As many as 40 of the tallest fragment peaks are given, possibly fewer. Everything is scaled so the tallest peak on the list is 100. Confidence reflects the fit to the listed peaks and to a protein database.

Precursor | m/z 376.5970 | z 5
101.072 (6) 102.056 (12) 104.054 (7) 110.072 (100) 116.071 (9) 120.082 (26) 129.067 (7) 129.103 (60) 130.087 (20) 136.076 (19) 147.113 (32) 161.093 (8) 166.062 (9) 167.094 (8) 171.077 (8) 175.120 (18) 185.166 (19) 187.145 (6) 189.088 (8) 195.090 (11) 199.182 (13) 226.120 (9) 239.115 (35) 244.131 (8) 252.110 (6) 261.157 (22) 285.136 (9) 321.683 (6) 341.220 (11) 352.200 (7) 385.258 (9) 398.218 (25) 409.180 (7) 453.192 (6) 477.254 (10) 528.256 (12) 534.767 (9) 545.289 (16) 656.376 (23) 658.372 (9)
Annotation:
mz,ion
147.113,y1
261.157,y2
398.218,y3
545.289,y4
658.372,y5
477.254,y8(2+)
534.767,y9(2+)
129.103,y1-H2O
130.087,y1-NH3
244.131,y2-NH3
528.256,y4-NH3
185.166,a2
161.093,ST-CO internal
171.077,ST-H2O internal
189.088,ST internal
239.115,TH internal
252.110,HN internal
285.136,FH internal
352.200,LTH internal
110.072,H immonium
120.082,F immonium
Top hit: VLTHSTATDGTHIFHNK
Estimated confidence: 0.90
Monoisotopic mass: 1877.9384 Da
Bond coverage: 7 of 16
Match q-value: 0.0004
Protein: Phosphatidylinositol-3-phosphatase (SAC1, A0A1D8PEV5)
Protein positions: 2-18
Taxon: Candida albicans

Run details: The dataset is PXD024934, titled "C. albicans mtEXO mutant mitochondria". The sample material stems from Candida albicans. Experimental condition: material: isolated mitochondria; extract: FASP trypsin digest. Cleaved with trypsin. Instrument: LTQ Orbitrap Elite (fragmentation by HCD).